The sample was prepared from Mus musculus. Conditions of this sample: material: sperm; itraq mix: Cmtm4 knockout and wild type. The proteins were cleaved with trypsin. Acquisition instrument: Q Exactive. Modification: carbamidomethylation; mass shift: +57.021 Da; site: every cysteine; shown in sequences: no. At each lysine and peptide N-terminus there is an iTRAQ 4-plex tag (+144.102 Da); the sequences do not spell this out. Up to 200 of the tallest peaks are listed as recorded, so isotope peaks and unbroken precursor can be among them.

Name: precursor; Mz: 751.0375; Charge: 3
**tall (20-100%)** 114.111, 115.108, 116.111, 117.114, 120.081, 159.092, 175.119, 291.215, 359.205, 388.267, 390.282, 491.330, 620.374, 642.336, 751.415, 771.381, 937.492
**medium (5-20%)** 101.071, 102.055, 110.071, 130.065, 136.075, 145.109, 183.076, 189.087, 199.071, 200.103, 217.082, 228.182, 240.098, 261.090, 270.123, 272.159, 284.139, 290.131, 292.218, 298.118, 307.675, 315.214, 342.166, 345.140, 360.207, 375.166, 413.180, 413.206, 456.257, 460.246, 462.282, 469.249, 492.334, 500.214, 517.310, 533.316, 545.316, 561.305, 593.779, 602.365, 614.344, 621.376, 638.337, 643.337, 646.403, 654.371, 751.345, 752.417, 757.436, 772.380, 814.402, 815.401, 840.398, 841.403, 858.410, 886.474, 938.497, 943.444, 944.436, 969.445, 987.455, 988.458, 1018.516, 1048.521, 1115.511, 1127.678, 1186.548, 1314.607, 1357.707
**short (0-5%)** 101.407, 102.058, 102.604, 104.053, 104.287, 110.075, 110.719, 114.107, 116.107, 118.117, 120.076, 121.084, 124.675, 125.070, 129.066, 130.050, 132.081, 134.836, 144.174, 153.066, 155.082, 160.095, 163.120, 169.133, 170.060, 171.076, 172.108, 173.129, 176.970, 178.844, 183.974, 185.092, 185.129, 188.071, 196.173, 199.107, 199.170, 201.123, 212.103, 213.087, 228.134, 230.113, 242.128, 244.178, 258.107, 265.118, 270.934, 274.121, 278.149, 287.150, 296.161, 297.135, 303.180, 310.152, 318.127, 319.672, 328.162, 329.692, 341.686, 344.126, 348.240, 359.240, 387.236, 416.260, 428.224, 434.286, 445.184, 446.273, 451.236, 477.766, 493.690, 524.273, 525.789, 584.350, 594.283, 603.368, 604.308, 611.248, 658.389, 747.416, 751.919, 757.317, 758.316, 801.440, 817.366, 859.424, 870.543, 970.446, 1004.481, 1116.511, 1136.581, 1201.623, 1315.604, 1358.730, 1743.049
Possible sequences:
  VDPWESEQAQWMETVK: 0.99
Modifications: only the fixed ones | Theoretical neutral mass: 2250.0871 Da | Precursor mass error: +1.6 ppm | Intensity explained: 63% | Cleavages seen: 14 of 15 | Source protein: Nicotinamide/nicotinic acid mononucleotide adenylyltransferase 3 (Nmnat3, Q99JR6) | Residues: 80-95
Peak assignments: 291.22 -> y_1, 390.28 -> y_2, 491.33 -> y_3, 620.37 -> y_4, 937.49 -> y_6, 469.25 -> y_6^2, 1136.58 -> y_8, 244.18 -> b_1, 359.21 -> b_2, 456.26 -> b_3, 642.34 -> b_4, 771.38 -> b_5, 858.41 -> b_6, 987.46 -> b_7, 1115.51 -> b_8, 1186.55 -> b_9, 1314.61 -> b_10, 602.37 -> y_4-H2O, 460.25 -> y_6-H2O^2, 1048.52 -> y_7-NH3, 524.27 -> y_7-H2O^2, 840.40 -> b_6-H2O, 969.45 -> b_7-H2O, 614.34 -> a_4, 172.11 -> int(QA-CO), 173.13 -> int(TV-CO), 185.09 -> int(DP-CO), 189.09 -> int(ES-CO), 199.07 -> int(ES-H2O), 200.10 -> int(QA), 201.12 -> int(TV), 213.09 -> int(DP), 217.08 -> int(ES), 230.11 -> int(EQ-CO), 240.10 -> int(EQ-H2O), 258.11 -> int(EQ), 261.09 -> int(ME), 284.14 -> int(PW), 290.13 -> int(WM-CO), 318.13 -> int(WM), 328.16 -> int(QAQ), 345.14 -> int(SEQ), 413.18 -> int(PWE), 500.21 -> int(PWES), 757.32 -> int(PWESEQ), 101.07 -> imm Q, 102.06 -> imm E, 104.05 -> imm M, 159.09 -> imm W, 145.11 -> whole tag, 114.11 -> tag reporter, 114.11 -> tag reporter, 115.11 -> tag reporter, 116.11 -> tag reporter, 116.11 -> tag reporter, 117.11 -> tag reporter, 118.12 -> tag reporter 13C, 160.10 -> imm W 13C, 292.22 -> y_1 13C, 360.21 -> b_2 13C, 492.33 -> y_3 13C, 603.37 -> y_4-H2O 13C, 621.38 -> y_4 13C, 643.34 -> b_4 13C, 758.32 -> int(PWESEQ) 13C, 772.38 -> b_5 13C, 841.40 -> b_6-H2O 13C, 938.50 -> y_6 13C, 970.45 -> b_7-H2O 13C, 988.46 -> b_7 13C, 1116.51 -> b_8 13C, 1315.60 -> b_10 13C